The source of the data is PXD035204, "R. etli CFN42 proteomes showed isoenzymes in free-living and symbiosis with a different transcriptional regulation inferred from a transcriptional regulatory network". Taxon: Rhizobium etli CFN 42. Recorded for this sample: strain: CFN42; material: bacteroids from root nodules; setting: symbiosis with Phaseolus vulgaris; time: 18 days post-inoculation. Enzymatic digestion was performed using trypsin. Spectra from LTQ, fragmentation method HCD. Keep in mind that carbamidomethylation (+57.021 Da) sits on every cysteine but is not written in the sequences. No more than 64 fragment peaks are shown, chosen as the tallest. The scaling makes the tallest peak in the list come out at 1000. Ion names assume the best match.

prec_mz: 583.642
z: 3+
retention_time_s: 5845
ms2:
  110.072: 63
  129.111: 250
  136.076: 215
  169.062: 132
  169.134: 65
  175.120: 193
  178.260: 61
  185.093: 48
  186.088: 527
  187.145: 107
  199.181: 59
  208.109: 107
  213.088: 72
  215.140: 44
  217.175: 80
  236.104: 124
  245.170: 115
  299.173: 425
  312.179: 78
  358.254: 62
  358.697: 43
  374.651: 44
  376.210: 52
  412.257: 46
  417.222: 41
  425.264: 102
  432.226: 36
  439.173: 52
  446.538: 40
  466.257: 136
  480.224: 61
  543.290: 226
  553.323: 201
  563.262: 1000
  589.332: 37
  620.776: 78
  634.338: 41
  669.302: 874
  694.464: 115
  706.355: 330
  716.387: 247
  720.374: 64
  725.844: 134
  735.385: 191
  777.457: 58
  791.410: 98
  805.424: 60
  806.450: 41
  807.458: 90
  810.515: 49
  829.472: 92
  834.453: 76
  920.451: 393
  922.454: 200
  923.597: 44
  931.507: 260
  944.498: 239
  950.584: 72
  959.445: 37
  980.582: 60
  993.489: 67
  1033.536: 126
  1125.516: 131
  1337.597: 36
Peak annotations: [(175.120, "y1 +R"), (312.179, "y2 +H"), (425.264, "y3 +I"), (553.323, "y4 +Q"), (716.387, "y5 +Y"), (358.697, "y5²⁺"), (829.472, "y6 +L"), (944.498, "y7 +D"), (543.290, "b5"), (706.355, "b6 +Y"), (805.424, "b7 +V"), (920.451, "b8 +D"), (1033.536, "b9 +L"), (110.072, "H immonium"), (136.076, "Y immonium")]
Best candidate: RLGTDYVDLYQIHR (very high)
PTMs: none
Chemical formula: C78H121N23O23
Share of listed intensity explained: 28%
Bond coverage: 9 of 13
Protein: Probable oxidoreductase (Aldo/keto reductase) protein (RHE_CH03774, Q2K3R3)
Protein's organism: Rhizobium etli
Precursor neutral mass: 1747.904 Da
Order not shown by the fragments: R1-D5